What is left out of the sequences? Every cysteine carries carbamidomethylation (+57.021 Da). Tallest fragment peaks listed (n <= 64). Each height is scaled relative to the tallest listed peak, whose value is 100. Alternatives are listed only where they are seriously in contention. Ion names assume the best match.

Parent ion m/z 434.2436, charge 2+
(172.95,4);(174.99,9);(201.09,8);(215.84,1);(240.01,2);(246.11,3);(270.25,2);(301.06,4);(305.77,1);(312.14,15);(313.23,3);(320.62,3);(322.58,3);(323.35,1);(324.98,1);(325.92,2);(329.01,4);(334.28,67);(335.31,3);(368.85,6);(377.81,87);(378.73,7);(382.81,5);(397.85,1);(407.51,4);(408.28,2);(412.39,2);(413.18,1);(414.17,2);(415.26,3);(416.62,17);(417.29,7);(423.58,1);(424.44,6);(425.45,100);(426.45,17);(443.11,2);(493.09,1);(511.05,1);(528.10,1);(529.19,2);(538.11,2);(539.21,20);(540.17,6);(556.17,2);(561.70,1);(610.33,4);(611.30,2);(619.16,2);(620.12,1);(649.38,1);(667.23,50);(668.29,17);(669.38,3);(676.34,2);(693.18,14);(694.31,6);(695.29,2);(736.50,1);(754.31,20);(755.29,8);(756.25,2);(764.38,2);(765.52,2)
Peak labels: 174.99 (y1 +R); 312.14 (y2 +H); 539.21 (y4 +NL); 610.33 (y5 +A); 667.23 (y6 +G); 334.28 (y6^2+); 754.31 (y7 +S); 377.81 (y7^2+); 201.09 (b2 +IS); 329.01 (b4 +GA); 693.18 (b7 +NLH); 172.95 (a2); 301.06 (a4); 425.45 (precursor-18^2+); 540.17 (y4 iso1); 611.30 (y5 iso1); 668.29 (y6 iso1); 694.31 (b7 iso1); 755.29 (y7 iso1)
Peptide: ISGANLHR (99%)
Mods: none
Calculated mass: 866.4722 Da
Precursor mass error: +0.5 ppm
Share of listed intensity explained: 76%
Bonds covered: 6 of 7
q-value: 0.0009
Neutral mass: 866.473 Da

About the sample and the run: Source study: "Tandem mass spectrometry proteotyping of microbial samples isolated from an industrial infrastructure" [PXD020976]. Microbial isolates from water of two industrial radionuclide storage pools were cultured and identified by tandem mass spectrometry proteotyping (phylopeptidomics). Each isolate proteome was analysed to determine its taxonomy, with no experimental comparison between conditions. Digested with trypsin. Mass spectrometer: LTQ Orbitrap. Low-resolution MS/MS; allow 0.5 m/z on fragment masses.